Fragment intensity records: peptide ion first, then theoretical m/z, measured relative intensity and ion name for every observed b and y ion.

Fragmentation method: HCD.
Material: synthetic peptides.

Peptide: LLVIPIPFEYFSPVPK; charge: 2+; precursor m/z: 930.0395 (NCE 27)
227.175 [63] <b2>
244.166 [8] <y2>
326.244 [79] <b3>
439.328 [8] <b4>
440.287 [4] <y4>
527.319 [3] <y5>
536.381 [5] <b5>
605.811 [15] <y10^2>
649.465 [1] <b6>
662.353 [2] <y11^2>
674.387 [4] <y6>
710.879 [4] <y12^2>
767.421 [7] <y13^2>
837.451 [3] <y7>
966.493 [2] <y8>
1113.562 [1] <y9>
1210.614 [38] <y10>
1323.698 [3] <y11>
1420.751 [100] <y12>
1533.835 [6] <y13>
1632.904 [2] <y14>

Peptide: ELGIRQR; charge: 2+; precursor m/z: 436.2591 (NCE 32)
175.119 [67] <y1>
243.134 [8] <b2>
300.155 [7] <b3>
303.178 [19] <y2>
315.196 [9] <y5^2>
371.738 [100] <y6^2>
569.341 [21] <b5>
629.384 [12] <y5>
697.399 [9] <b6>

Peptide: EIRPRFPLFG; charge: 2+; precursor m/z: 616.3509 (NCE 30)
223.108 [16] <y2>
326.698 [3] <b5^2>
368.711 [2] <y6^2>
399.235 [7] <b3>
400.232 [5] <b6^2>
433.245 [4] <y4>
495.288 [2] <y8^2>
505.301 [3] <b8^2>
551.830 [100] <y9^2>
578.835 [7] <b9^2>
580.313 [3] <y5>
652.389 [2] <b5>
799.457 [1] <b6>
833.467 [18] <y7>

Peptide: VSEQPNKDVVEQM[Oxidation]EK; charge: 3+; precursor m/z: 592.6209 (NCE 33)
147.113 [8] <y1>
187.108 [32] <b2>
212.099 [17] <y3^2>
276.155 [8] <y2>
316.150 [4] <b3>
390.184 [5] <y6^2>
423.191 [16] <y3>
444.209 [9] <b4>
449.717 [14] <b8^2>
499.251 [2] <b9^2>
551.249 [20] <y4>
561.279 [7] <y9^2>
618.300 [9] <y10^2>
655.305 [1] <b6>
666.827 [100] <y11^2>
680.292 [62] <y5>
730.856 [3] <y12^2>
779.360 [46] <y6>
783.400 [4] <b7>
795.377 [17] <y13^2>
838.893 [79] <y14^2>
878.429 [12] <y7>
898.427 [33] <b8>
993.456 [19] <y8>
997.495 [22] <b9>
1096.563 [2] <b10>
1121.551 [6] <y9>
1235.594 [2] <y10>
1332.646 [12] <y11>

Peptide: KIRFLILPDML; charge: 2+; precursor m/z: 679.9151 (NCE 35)
132.102 [15] <y1>
242.186 [3] <b2>
263.142 [34] <y2>
329.724 [2] <b5^2>
378.169 [4] <y3>
386.266 [14] <b6^2>
398.287 [7] <b3>
442.808 [28] <b7^2>
475.222 [56] <y4>
491.334 [2] <b8^2>
545.356 [3] <b4>
548.847 [29] <b9^2>
588.306 [11] <y5>
614.368 [4] <b10^2>
658.440 [13] <b5>
771.524 [56] <b6>
884.608 [100] <b7>
1096.688 [52] <b9>
1117.644 [3] <y9>
1227.728 [5] <b10>
1230.728 [1] <y10>

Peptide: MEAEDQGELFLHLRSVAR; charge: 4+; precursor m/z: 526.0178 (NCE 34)
175.119 [15] <y1>
261.090 [28] <b2>
280.172 [2] <y7^3>
294.682 [2] <y5^2>
332.127 [11] <b3>
351.224 [7] <y6^2>
366.889 [6] <y9^3>
404.584 [3] <y10^3>
419.754 [21] <y7^2>
432.257 [3] <y4>
461.170 [7] <b4>
466.605 [2] <y12^3>
476.296 [42] <y8^2>
547.634 [2] <y14^3>
549.830 [100] <y9^2>
576.197 [9] <b5>
606.372 [94] <y10^2>
614.327 [2] <y16^3>
670.893 [29] <y11^2>
699.404 [95] <y12^2>
704.256 [1] <b6>
761.277 [4] <b7>
763.434 [21] <y13^2>
820.947 [35] <y14^2>
838.501 [2] <y7>
885.468 [9] <y15^2>
890.320 [2] <b8>

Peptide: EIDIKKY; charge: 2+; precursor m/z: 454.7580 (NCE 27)
182.081 [34] <y1>
243.134 [19] <b2>
276.181 [15] <y4^2>
310.176 [33] <y2>
333.695 [20] <y5^2>
358.161 [10] <b3>
364.221 [13] <b6^2>
390.237 [18] <y6^2>
438.271 [38] <y3>
551.355 [27] <y4>
666.382 [100] <y5>
727.435 [36] <b6>
779.466 [5] <y6>

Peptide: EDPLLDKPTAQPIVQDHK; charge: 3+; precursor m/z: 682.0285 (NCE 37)
147.113 [8] <y1>
200.103 [4] <y3^2>
245.077 [22] <b2>
284.172 [58] <y2>
342.130 [11] <b3>
370.208 [4] <y6^2>
399.199 [21] <y3>
418.735 [13] <y7^2>
455.214 [7] <b4>
527.257 [22] <y4>
568.298 [3] <b5>
617.333 [9] <y11^2>
626.326 [57] <y5>
681.380 [6] <y12^2>
738.894 [2] <y13^2>
739.410 [18] <y6>
795.436 [3] <y14^2>
836.462 [100] <y7>
851.978 [2] <y15^2>
964.521 [11] <y8>
1035.558 [5] <y9>
1080.557 [1] <b10>
1136.606 [5] <y10>
1233.659 [22] <y11>

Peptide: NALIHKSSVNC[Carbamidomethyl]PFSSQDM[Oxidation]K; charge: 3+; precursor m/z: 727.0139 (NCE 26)
186.087 [28] <b2>
294.148 [22] <y2>
299.171 [50] <b3>
412.255 [11] <b4>
478.213 [44] <y8^2>
532.796 [11] <b10^2>
549.314 [6] <b5>
558.228 [22] <y9^2>
612.811 [44] <b11^2>
624.266 [11] <y5>
661.338 [6] <b12^2>
711.298 [28] <y6>
734.872 [11] <b13^2>
815.864 [17] <y14^2>
858.366 [17] <y7>
884.393 [61] <y15^2>
940.935 [61] <y16^2>
943.447 [22] <b17^2>
950.542 [6] <b9>
955.419 [100] <y8>
997.477 [28] <y17^2>
1064.585 [11] <b10>
1115.450 [11] <y9>
1224.615 [11] <b11>

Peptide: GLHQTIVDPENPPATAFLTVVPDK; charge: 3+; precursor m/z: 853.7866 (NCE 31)
147.113 [16] <y1>
262.140 [4] <y2>
308.172 [13] <b3>
359.193 [98] <y3>
436.230 [18] <b4>
458.261 [21] <y4>
537.278 [27] <b5>
629.856 [5] <y12^2>
650.362 [30] <b6>
658.377 [15] <y6>
678.382 [100] <y13^2>
749.430 [29] <b7>
771.461 [9] <y7>
864.457 [74] <b8>
918.529 [6] <y8>
1161.651 [5] <y11>
1204.596 [39] <b11>
1258.704 [33] <y12>
1355.757 [25] <y13>